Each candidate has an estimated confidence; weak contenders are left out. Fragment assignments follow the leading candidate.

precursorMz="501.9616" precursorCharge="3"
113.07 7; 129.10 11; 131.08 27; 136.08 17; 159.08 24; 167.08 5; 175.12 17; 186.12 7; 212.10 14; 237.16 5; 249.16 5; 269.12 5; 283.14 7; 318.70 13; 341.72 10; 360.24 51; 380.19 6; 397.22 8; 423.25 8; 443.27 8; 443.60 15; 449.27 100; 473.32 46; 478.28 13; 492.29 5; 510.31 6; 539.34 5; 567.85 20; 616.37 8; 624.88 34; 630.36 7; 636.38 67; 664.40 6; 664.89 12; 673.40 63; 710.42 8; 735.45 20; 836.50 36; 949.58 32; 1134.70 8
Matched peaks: 175.12 = y1 +R | 360.24 = y3 +GK | 473.32 = y4 +L | 237.16 = y4^2 | 636.38 = y5 +Y | 318.70 = y5^2 | 735.45 = y6 +V | 836.50 = y7 +T | 949.58 = y8 +L | 539.34 = y9^2 +K | 1134.70 = y10 +G | 567.85 = y10^2 | 624.88 = y11^2 +N | 673.40 = y12^2 +P | 449.27 = y12^3 | 478.28 = y13^3 +S | 159.08 = b2 +AS | 616.37 = y11-NH3^2 | 664.40 = y12-H2O^2 | 664.89 = y12-NH3^2 | 131.08 = a2 | 186.12 = internal-GK | 212.10 = internal-PN | 269.12 = internal-PNG | 397.22 = internal-PNGK | 510.31 = internal-PNGKL | 136.08 = imm(Y)
First choice: ASPNGKLTVYLGKR
Conf.: 99%
PTMs: none | Chemical formula: C67H114N20O19 | Monoisotopic mass: 1502.8569 Da | Error: +4.0 ppm | Intensity explained: 87% | Protein: Beta-arrestin-1 (ARRB1, P49407) | Protein positions: 12-25 | Observed mass: 1502.863 Da | Stretches of unproven order: G12-K13

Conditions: The sample comes from Homo sapiens. Cleaved with trypsin. Fragmentation was done with HCD.